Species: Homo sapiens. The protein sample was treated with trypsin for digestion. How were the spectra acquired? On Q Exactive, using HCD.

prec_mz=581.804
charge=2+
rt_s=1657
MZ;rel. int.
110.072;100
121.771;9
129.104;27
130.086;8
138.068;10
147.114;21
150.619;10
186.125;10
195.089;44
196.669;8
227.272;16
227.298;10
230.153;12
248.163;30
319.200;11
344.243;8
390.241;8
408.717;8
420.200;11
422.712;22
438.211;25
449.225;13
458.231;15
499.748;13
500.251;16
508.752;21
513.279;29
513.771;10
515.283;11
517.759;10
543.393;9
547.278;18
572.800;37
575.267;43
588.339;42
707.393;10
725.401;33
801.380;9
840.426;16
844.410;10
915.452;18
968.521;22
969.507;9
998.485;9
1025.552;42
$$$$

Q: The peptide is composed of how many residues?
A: The peptide is 11 residues long.

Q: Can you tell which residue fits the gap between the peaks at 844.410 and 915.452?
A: Spacing 71.042 -> alanine (A), residue mass 71.037.

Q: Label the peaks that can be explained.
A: 110.07 = imm H, 129.10 = y1-H2O, 130.09 = y1-NH3, 147.11 = y1, 186.13 = int GK, 195.09 = b2, 230.15 = y2-H2O, 248.16 = y2, 319.20 = y3, 390.24 = y4, 420.20 = b4-H2O, 422.71 = b8²⁺, 438.21 = b4, 449.23 = b9-H2O²⁺, 458.23 = b9²⁺, 499.75 = b10-H2O²⁺, 500.25 = b10-H2O²⁺ isotope, 508.75 = b10²⁺, 513.28 = y10²⁺, 547.28 = a5, 572.80 = p-H2O²⁺, 575.27 = b5, 588.34 = y6, 707.39 = y7-H2O, 725.40 = y7, 840.43 = y8, 844.41 = b8, 915.45 = b9, 968.52 = y9, 998.49 = b10-H2O, 1025.55 = y10

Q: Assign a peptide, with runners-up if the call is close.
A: HGKDHPTAATK
Estimated confidence: 99%

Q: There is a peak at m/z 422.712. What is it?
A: Peak at m/z 422.712, assigned b8²⁺: the first 8 residues (HGKDHPTA), charge 2+.

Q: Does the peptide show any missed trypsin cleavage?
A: 1, on the C-terminal side of K3.

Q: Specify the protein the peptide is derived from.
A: Pyruvate carboxylase, mitochondrial (PC, P11498), residues 432 to 442.

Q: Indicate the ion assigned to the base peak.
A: That's imm H at m/z 110.072, in other words the immonium ion of histidine.